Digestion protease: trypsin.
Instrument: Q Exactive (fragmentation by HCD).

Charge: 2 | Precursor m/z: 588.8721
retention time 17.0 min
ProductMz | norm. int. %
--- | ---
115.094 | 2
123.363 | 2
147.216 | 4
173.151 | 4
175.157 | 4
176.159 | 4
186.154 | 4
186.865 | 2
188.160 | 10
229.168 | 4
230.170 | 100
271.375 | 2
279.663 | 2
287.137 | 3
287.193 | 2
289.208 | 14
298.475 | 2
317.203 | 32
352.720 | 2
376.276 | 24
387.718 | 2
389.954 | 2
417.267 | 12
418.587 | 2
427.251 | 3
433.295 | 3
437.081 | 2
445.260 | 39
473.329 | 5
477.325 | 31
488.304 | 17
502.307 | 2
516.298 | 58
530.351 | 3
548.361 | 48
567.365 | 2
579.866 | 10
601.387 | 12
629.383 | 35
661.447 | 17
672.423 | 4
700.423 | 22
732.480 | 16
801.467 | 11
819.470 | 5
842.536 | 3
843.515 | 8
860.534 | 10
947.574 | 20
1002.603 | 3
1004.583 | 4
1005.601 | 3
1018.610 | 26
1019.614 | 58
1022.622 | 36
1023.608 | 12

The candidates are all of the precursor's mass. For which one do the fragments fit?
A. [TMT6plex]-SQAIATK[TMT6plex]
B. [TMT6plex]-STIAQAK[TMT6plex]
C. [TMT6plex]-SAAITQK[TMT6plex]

[TMT6plex]-SQAIATK[TMT6plex], labeled A.

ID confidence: confident
Fragment assignments: 376.276 y1, 477.325 y2, 548.361 y3, 661.447 y4, 732.480 y5, 860.534 y6, 317.203 b1, 445.260 b2, 516.298 b3, 629.383 b4, 700.423 b5, 801.467 b6, 530.351 y3-H2O, 842.536 y6-H2O, 843.515 y6-NH3, 427.251 b2-H2O, 289.208 a1, 417.267 a2, 488.304 a3, 601.387 a4, 672.423 a5, 579.866 prec-H2O++, 230.170 cleaved tag